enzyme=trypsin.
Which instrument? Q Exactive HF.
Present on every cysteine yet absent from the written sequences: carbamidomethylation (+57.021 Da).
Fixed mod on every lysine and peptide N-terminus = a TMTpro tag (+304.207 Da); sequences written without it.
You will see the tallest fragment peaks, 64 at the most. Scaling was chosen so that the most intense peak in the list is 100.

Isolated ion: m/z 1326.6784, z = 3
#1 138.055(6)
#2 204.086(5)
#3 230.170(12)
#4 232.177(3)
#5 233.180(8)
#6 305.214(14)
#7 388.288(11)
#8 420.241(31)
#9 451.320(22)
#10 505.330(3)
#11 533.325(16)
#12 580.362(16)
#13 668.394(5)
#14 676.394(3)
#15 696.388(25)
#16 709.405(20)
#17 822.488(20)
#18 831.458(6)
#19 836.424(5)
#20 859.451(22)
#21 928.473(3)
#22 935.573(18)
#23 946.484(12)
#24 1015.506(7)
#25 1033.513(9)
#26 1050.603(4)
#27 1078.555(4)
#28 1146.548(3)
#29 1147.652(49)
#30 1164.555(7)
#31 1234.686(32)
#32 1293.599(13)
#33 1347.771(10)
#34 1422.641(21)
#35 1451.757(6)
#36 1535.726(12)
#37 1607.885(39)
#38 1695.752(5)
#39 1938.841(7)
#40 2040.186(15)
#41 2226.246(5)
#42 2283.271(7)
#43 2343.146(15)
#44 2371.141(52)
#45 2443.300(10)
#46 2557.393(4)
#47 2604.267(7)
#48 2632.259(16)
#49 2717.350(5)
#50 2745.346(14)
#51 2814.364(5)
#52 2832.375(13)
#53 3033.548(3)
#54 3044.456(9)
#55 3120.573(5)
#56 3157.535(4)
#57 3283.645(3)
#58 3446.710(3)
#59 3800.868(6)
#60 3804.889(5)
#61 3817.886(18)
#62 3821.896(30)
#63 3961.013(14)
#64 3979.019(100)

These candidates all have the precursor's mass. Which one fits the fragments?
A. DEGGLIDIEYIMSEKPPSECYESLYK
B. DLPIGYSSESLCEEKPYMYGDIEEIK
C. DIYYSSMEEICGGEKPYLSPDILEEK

C = DIYYSSMEEICGGEKPYLSPDILEEK. A count of matched b and y ions gives 2 for A, 6 for B and 27 for C.

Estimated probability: 0.99
Fragment matches: 305.214 is cleaved tag, 420.241 is b1, 451.320 is y1, 505.330 is a2, 533.325 is b2, 580.362 is y2, 668.394 is a3, 676.394 is internal-GGEK, 696.388 is b3, 709.405 is y3, 822.488 is y4, 831.458 is a4, 859.451 is b4, 928.473 is b5-H2O, 935.573 is y5, 946.484 is b5, 1015.506 is b6-H2O, 1033.513 is b6, 1050.603 is y6, 1146.548 is b7-H2O, 1147.652 is y7, 1164.555 is b7, 1234.686 is y8, 1293.599 is b8, 1347.771 is y9, 1422.641 is b9, 1535.726 is b10, 1607.885 is y11, 1695.752 is b11, 1938.841 is b14, 2040.186 is y12, 2226.246 is y14, 2283.271 is y15, 2343.146 is a15, 2371.141 is b15, 2443.300 is y16, 2814.364 is b19-NH3